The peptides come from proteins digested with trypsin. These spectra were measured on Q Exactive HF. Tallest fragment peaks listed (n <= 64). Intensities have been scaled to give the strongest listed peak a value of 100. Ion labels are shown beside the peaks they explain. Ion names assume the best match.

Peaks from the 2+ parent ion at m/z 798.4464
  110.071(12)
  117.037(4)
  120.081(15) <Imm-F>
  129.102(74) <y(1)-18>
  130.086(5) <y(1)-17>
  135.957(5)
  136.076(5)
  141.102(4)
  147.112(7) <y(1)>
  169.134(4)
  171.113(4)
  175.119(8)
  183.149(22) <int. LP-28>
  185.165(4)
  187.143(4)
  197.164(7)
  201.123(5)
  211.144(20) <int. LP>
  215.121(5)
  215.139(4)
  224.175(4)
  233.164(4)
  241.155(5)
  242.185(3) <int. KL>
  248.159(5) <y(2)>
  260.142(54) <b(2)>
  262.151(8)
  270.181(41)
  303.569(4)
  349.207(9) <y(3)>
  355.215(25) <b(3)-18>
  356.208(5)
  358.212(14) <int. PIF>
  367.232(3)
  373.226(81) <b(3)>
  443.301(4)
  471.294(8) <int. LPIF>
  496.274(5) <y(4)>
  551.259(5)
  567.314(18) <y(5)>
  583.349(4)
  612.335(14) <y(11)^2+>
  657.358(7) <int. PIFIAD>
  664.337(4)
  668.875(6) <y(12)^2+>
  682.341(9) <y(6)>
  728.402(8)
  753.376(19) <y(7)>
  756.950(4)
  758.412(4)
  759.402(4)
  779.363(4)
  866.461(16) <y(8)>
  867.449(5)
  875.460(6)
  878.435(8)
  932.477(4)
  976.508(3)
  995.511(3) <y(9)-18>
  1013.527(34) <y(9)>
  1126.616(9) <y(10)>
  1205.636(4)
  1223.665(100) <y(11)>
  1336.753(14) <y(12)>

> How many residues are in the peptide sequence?
14 residues in total.

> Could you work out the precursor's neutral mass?
The value is 1594.878 Da, the product of (m/z − 1.00728) and 2.

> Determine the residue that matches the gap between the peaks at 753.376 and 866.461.
Measured gap 113.085 versus residue mass 113.084: a match to leucine or isoleucine (L/I).

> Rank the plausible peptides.
MKLPIFIADAFTTK, secure, 99%

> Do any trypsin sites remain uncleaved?
After K2; 1 in total.

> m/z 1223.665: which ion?
m/z 1223.665: y(11), the last 11 residues (PIFIADAFTTK), charge 1+.